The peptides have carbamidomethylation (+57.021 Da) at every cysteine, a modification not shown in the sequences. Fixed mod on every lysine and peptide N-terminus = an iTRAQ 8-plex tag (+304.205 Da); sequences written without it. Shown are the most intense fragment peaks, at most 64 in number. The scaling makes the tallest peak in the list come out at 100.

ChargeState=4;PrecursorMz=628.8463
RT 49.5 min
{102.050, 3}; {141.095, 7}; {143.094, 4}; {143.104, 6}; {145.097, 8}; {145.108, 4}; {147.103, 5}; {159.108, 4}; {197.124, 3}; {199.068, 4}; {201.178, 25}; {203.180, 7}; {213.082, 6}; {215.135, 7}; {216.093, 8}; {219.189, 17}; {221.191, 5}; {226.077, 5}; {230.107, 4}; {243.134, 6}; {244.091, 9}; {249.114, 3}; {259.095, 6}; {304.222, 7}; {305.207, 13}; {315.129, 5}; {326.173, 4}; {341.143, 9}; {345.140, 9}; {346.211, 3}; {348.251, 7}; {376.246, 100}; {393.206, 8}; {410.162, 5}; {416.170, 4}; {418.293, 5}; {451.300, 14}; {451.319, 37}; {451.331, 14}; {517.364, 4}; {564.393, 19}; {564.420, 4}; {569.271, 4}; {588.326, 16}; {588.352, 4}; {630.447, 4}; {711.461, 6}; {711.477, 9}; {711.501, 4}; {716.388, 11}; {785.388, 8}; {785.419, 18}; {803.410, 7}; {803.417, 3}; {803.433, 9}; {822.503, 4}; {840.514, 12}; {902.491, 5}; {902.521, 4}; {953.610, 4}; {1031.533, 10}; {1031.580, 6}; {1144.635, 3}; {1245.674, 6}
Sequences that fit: {"APDQSVELTNEAIEFLK": "very strong"}
Modifications: only the fixed ones | Formula: C98[13C]14H182N26[15N]2O36 | Monoisotopic mass: 2511.3682 Da | Precursor mass error: -4.8 ppm | Share of listed intensity explained: 52% | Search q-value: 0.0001 | Stretches of unproven order: P2-D3, N10-A12
Assigned peaks: 243.134 (int. EL); 244.091 (int. DQ); 315.129 (int. NEA); 341.143 (int. PDQ); 345.140 (int. TNE); 348.251 (a1); 376.246 (b1); 451.319 (y1); 564.393 (y2); 588.326 (b3); 711.477 (y3); 716.388 (b4); 785.419 (b5-18); 803.417 (b5); 822.503 (y4-18); 840.514 (y4); 902.491 (b6); 953.610 (y5); 1031.533 (b7); 1144.635 (b8); 1245.674 (b9)

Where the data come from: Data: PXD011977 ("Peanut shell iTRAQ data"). The sample was taken from Arachis hypogaea. Recorded for this sample: run type: fraction series; material: shell; extract: high-pH reversed-phase peptide fraction; itraq channels: mixed treatment conditions. Protein cleavage by trypsin. Instrument: TripleTOF 5600.